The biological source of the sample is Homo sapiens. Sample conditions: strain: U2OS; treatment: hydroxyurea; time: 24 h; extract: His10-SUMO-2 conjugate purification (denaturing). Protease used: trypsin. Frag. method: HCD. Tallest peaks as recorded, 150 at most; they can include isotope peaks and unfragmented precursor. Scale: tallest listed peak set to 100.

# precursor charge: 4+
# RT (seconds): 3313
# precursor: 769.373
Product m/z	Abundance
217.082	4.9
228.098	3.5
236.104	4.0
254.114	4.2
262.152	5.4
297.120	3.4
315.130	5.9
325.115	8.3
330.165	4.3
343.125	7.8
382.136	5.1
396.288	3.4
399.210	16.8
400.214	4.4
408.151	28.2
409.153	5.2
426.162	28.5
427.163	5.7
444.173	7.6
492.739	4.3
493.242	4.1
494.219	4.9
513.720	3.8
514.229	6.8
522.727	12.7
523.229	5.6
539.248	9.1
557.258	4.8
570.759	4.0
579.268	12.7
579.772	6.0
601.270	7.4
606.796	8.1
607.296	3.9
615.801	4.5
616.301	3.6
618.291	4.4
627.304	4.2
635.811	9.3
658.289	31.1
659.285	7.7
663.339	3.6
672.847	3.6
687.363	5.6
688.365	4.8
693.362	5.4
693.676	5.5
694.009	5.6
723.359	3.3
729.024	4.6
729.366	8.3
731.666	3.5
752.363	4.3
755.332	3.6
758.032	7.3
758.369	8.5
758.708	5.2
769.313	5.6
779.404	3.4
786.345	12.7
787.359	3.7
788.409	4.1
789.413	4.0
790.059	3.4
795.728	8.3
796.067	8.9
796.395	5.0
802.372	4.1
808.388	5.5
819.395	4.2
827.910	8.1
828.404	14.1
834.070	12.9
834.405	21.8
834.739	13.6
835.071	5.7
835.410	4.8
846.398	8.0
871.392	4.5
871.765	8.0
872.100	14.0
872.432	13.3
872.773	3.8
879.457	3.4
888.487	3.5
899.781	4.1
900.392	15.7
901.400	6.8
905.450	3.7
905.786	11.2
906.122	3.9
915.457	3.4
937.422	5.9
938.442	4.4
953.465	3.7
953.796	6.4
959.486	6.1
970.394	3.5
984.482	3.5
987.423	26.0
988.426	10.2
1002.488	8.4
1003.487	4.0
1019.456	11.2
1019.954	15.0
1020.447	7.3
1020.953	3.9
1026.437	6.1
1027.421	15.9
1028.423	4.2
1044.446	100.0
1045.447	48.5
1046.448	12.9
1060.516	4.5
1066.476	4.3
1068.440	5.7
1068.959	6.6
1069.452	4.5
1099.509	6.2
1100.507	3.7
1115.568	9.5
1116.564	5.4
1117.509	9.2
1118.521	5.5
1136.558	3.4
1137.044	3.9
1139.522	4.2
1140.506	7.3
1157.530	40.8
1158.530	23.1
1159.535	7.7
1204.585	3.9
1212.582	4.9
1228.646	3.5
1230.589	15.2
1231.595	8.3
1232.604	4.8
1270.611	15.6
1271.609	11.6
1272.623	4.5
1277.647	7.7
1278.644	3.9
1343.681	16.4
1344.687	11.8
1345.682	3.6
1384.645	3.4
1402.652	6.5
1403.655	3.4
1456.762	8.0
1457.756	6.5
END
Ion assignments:
| m/z | ion |
|---|---|
| 262.152 | y(2) +SR |
| 399.210 | y(3) +H |
| 601.270 | y(5) +SD |
| 658.289 | y(6) +G |
| 786.345 | y(7) +Q |
| 900.392 | y(8) +N |
| 987.423 | y(9) +S |
| 494.219 | y(9)++ |
| 1044.446 | y(10) +G |
| 522.727 | y(10)++ |
| 1157.530 | y(11) +L |
| 579.268 | y(11)++ |
| 1270.611 | y(12) +L |
| 635.811 | y(12)++ |
| 827.910 | y(16)++ |
| 729.024 | y(21)+++ |
| 1136.558 | y(22)++ +S |
| 758.032 | y(22)+++ |
| 795.728 | y(23)+++ +L |
| 834.070 | y(24)+++ +D |
| 871.765 | y(25)+++ +L |
| 905.450 | y(26)+++ +T |
| 953.465 | y(28)+++ +GS |
| 217.082 | b(2) +ES |
| 846.398 | b(17)++ |
| 938.442 | b(28)+++ |
| 970.394 | y(9)-NH3 |
| 1026.437 | y(10)-H2O |
| 1027.421 | y(10)-NH3 |
| 513.720 | y(10)-H2O++ |
| 1139.522 | y(11)-H2O |
| 1140.506 | y(11)-NH3 |
| 570.759 | y(11)-NH3++ |
| 627.304 | y(12)-NH3++ |
| 819.395 | y(16)-NH3++ |
| 343.125 | b(4)-H2O |
| 444.173 | b(5)-H2O |
| 557.258 | b(6)-H2O |
| 1402.652 | b(14)-H2O |
| 330.165 | internal TLD |
| 400.214 | y(3) 13C |
| 523.229 | y(10)++ 13C |
| 579.772 | y(11)++ 13C |
| 758.369 | y(22)+++ 13C |
| 758.708 | y(22)+++ 13C2 |
| 796.067 | y(23)+++ 13C |
| 796.395 | y(23)+++ 13C2 |
| 828.404 | y(16)++ 13C |
| 834.405 | y(24)+++ 13C |
| 834.739 | y(24)+++ 13C2 |
| 835.071 | y(24)+++ 13C3 |
| 872.100 | y(25)+++ 13C |
| 872.432 | y(25)+++ 13C2 |
| 872.773 | y(25)+++ 13C3 |
| 901.400 | y(8) 13C |
| 905.786 | y(26)+++ 13C |
| 906.122 | y(26)+++ 13C2 |
| 953.796 | y(28)+++ 13C |
| 988.426 | y(9) 13C |
| 1028.423 | y(10)-NH3 13C |
| 1045.447 | y(10) 13C |
| 1046.448 | y(10) 13C2 |
| 1158.530 | y(11) 13C |
| 1159.535 | y(11) 13C2 |
| 1271.609 | y(12) 13C |
| 1272.623 | y(12) 13C2 |
| 1403.655 | b(14)-H2O 13C |
Peptide: ESGSTLDLSGSRETPSSILLGSNQGSDHSR (0.99)
PTMs: none | Molecular formula: C123H204N40O52 | Bond coverage: 19 of 29 | Protein's organism: Homo sapiens